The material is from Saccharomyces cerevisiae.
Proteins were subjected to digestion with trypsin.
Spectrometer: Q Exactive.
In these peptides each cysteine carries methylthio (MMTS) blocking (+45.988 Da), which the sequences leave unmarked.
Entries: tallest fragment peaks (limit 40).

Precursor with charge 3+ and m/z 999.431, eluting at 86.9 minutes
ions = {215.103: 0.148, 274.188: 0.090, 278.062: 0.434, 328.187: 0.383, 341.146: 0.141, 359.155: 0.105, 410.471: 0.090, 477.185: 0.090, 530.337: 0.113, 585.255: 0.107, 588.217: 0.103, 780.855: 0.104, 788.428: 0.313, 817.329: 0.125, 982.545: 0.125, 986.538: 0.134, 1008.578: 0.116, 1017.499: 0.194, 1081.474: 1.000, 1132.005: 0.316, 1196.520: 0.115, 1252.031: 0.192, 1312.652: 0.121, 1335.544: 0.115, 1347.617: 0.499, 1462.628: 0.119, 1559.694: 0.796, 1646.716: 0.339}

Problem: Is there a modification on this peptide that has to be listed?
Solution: Nope.

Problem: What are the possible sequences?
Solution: VDLCQETPSTETSPDSNEGGDEEQKVR (99%)

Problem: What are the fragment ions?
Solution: 215.103 b2, 274.188 y2, 278.062 int(CQ), 328.187 b3, 341.146 int(QET-H2O), 359.155 int(QET), 477.185 b4, 530.337 y4, 588.217 b5-NH3, 788.428 y6, 817.329 b7-H2O, 1017.499 y9, 1081.474 y20++, 1132.005 y21++, 1196.520 y22++, 1252.031 y23-NH3++, 1347.617 y12, 1462.628 y13, 1559.694 y14, 1646.716 y15